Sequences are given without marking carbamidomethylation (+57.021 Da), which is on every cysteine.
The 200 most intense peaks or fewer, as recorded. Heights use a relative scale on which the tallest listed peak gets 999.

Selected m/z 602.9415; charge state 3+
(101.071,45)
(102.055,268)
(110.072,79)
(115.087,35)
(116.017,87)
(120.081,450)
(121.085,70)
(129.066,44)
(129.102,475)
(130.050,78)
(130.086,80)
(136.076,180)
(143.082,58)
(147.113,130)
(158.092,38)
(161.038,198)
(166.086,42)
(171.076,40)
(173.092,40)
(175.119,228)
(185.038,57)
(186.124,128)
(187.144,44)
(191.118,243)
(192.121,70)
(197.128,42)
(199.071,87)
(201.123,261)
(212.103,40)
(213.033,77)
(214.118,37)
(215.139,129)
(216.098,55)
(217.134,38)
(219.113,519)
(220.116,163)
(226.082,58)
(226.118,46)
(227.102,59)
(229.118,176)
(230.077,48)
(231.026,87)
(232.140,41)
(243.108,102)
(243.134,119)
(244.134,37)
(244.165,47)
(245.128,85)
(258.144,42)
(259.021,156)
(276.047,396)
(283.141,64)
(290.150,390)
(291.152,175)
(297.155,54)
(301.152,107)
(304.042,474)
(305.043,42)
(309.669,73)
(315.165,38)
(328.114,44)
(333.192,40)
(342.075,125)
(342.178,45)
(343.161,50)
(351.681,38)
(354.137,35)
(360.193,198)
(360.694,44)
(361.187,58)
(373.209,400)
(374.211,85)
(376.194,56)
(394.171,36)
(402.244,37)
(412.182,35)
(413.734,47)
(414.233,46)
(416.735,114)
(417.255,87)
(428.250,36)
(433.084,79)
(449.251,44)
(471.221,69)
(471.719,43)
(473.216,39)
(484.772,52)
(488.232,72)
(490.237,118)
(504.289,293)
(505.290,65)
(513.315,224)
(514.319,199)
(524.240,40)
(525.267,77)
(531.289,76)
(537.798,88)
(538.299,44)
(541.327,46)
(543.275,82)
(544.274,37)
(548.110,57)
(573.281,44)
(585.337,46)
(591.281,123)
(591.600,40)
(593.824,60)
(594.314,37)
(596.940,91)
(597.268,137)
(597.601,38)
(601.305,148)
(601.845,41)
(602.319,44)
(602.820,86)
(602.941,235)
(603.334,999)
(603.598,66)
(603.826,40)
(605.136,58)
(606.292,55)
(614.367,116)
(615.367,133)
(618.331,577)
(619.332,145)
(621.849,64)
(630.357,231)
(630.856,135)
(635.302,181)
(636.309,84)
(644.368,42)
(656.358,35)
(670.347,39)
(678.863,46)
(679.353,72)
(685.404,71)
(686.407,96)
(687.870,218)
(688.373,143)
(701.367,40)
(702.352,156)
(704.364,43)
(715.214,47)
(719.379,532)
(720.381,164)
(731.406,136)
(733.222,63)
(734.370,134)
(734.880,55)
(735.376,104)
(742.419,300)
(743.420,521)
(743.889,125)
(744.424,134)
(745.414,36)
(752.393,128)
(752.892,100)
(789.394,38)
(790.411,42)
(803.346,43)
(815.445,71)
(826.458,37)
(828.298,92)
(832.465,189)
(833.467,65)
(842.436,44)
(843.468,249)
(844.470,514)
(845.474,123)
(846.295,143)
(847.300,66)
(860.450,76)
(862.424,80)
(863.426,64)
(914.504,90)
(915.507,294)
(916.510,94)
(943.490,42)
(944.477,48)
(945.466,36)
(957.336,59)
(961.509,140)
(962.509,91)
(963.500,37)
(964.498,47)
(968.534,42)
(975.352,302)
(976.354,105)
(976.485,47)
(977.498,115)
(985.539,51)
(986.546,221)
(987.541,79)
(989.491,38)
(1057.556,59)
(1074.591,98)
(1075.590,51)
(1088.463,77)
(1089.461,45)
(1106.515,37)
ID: not identified
Neutral mass: 1805.803 Da

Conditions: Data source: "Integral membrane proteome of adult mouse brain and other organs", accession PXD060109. Taxonomy: Mus musculus. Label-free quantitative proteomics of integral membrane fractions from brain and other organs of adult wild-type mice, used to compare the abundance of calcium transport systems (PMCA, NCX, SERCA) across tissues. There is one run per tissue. Sample details: genotype: wild type; material: lung; extract: integral membrane fraction (carbonate-extracted); time: adult. Proteolysis: trypsin.